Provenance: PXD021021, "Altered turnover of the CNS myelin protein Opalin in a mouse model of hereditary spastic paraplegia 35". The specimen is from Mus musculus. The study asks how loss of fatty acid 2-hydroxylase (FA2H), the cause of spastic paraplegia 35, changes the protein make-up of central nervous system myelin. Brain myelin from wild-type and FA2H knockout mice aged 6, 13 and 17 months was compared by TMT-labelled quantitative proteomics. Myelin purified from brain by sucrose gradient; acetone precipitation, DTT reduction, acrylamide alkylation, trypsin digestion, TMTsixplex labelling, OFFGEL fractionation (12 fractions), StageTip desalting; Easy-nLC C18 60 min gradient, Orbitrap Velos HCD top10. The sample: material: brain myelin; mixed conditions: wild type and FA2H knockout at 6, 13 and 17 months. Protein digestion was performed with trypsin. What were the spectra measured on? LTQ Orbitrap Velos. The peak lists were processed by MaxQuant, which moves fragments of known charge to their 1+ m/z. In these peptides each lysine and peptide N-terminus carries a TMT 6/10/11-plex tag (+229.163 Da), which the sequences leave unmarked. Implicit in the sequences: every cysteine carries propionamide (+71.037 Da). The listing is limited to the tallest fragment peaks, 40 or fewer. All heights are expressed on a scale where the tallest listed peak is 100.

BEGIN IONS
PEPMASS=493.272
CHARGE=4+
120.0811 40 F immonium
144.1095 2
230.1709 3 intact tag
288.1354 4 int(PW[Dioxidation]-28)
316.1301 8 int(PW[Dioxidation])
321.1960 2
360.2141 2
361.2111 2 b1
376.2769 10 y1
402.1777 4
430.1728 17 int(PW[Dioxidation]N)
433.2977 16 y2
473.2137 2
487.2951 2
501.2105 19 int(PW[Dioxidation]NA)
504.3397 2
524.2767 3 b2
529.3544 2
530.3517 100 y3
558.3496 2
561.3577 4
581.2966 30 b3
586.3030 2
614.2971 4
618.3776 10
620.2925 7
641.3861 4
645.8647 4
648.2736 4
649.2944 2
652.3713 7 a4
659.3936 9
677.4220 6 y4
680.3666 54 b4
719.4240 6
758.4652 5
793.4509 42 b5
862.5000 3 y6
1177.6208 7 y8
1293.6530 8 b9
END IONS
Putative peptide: MYGVLPW[Dioxidation]NAFPGK
Assignment confidence: 85%
PTMs: dioxidation on W7
Theoretical neutral mass: 1969.0537 Da
Bond coverage: 10 of 12
From protein: Myelin proteolipid protein (Plp1, P60202)
Organism: Mus musculus